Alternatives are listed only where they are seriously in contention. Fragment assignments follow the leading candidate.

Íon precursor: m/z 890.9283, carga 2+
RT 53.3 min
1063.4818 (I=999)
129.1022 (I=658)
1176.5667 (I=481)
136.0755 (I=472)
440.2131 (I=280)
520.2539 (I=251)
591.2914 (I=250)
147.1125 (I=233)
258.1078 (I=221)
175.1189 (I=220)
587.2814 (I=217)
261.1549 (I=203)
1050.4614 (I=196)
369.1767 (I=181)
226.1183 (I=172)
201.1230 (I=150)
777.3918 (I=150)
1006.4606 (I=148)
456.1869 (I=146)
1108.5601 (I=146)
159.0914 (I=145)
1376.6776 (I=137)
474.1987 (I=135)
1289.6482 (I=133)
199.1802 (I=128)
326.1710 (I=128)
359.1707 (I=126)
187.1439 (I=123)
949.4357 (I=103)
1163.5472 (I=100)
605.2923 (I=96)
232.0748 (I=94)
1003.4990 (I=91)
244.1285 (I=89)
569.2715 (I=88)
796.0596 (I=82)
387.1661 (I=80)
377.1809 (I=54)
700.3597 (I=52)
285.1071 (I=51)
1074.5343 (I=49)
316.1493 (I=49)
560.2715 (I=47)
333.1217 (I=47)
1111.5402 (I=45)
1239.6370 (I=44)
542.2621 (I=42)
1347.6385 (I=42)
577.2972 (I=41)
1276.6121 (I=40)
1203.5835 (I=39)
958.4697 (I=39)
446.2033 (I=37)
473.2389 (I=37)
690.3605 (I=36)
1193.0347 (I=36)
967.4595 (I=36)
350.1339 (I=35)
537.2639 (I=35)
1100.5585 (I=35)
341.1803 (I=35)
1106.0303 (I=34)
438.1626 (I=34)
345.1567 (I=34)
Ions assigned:
m/z 147.1125: y(1)+ +K
m/z 261.1549: y(2)+ +N
m/z 520.2539: y(4)+ +C[Carbamidomethyl]V
m/z 591.2914: y(5)+ +A
m/z 690.3605: y(6)+ +V
m/z 777.3918: y(7)+ +S
m/z 949.4357: y(9)+ +GD
m/z 1006.4606: y(10)+ +G
m/z 1063.4818: y(11)+ +G
m/z 1176.5667: y(12)+ +I
m/z 1289.6482: y(13)+ +L
m/z 1376.6776: y(14)+ +S
m/z 258.1078: b(3)+ +EGA
m/z 605.2923: b(6)+ +FSL
m/z 129.1022: y(1)-H2O+
m/z 244.1285: y(2)-NH3+
m/z 387.1661: b(4)-H2O+
m/z 474.1987: b(5)-H2O+
m/z 587.2814: b(6)-H2O+
m/z 700.3597: b(7)-H2O+
m/z 577.2972: a(6)+
m/z 201.1230: internal SL
m/z 232.0748: internal AC[Carbamidomethyl]
Peptide candidates:
1. EGAFSLIGGGDSVAC[Carbamidomethyl]VNK (very high)
PTMs: carbamidomethylation on C15 | Theoretical neutral mass: 1779.8461 Da | Share of listed intensity explained: 57% | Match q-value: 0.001 | Precursor neutral mass: 1779.842 Da

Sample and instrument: Protein cleavage by trypsin. Which instrument? Q Exactive HF.